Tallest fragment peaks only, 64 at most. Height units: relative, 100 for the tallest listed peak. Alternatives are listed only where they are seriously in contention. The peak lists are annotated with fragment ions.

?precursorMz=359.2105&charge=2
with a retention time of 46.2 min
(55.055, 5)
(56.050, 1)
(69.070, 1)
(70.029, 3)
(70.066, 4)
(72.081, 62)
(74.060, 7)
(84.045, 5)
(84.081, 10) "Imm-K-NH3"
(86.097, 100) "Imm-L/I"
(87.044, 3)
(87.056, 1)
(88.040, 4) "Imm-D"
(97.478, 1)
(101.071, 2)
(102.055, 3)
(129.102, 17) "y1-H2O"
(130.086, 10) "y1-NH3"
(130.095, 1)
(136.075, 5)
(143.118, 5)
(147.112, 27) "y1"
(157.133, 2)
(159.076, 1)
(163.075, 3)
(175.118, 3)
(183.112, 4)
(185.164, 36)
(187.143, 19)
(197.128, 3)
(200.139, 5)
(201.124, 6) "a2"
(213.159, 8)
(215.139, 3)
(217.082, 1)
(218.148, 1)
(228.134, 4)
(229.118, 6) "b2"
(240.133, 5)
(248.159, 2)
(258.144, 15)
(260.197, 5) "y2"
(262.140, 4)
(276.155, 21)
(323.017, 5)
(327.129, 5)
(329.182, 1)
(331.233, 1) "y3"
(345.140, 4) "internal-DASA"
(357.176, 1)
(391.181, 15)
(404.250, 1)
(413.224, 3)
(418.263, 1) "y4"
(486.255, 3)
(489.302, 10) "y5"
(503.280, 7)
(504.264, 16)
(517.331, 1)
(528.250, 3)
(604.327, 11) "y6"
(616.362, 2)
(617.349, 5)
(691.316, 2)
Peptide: LDASAIK
ID confidence: almost certain
Lower-ranked matches: nothing close
Modified residues: none
Intensity explained: 40%
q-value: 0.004
Species: Saccharomyces cerevisiae
Order not shown by the fragments: none

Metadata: Species of origin: Saccharomyces cerevisiae. Experimental condition: material: whole cell lysate, affinity pulldown eluate; medium: YPD; time: mid-exponential phase. Proteolytic enzyme: trypsin. The instrument used was Q Exactive.